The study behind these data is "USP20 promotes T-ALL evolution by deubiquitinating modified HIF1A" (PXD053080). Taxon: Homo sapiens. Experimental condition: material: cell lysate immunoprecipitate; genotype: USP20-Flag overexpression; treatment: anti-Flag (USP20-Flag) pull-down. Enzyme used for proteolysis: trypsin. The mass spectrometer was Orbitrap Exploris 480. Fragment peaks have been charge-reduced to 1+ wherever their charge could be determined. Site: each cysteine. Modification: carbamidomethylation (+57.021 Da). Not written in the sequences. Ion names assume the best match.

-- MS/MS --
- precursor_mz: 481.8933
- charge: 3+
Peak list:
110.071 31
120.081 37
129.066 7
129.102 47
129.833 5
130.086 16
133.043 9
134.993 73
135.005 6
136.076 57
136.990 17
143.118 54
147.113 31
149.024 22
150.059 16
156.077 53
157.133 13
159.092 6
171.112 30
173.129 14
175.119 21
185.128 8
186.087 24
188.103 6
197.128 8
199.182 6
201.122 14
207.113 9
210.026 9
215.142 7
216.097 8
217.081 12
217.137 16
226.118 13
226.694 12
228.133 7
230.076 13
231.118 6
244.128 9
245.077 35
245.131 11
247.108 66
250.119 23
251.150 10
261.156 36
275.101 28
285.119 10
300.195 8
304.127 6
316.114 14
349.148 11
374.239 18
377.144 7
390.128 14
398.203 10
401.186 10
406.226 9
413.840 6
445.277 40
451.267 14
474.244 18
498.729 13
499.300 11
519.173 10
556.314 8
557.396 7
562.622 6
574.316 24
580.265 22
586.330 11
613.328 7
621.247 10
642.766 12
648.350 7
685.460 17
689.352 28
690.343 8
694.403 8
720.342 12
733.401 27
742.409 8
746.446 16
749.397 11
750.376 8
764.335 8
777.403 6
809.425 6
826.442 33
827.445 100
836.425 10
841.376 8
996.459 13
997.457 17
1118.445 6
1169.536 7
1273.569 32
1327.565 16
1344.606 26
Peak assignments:
156.08,y1
285.12,y2
398.20,y3
648.35,y5
749.40,y6
836.43,y7
996.46,y8
498.73,y8 2+
580.27,y9 2+
1273.57,y10
1344.61,y11
171.11,b2
1327.57,y11-NH3
143.12,a2
110.07,imm H
133.04,imm C(cam)
136.08,imm Y
Leading candidate: VANYCSTHLLEH
Estimated probability: 0.99
Formula: C62H94N18O20S
Monoisotopic mass: 1442.6612 Da
Precursor mass error: -2.2 ppm
Share of listed intensity explained: 23%
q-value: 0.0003
Taxon: Homo sapiens
Measured neutral mass: 1442.658 Da
Termini: one end was not made by the enzyme
Stretches of unproven order: H8-L9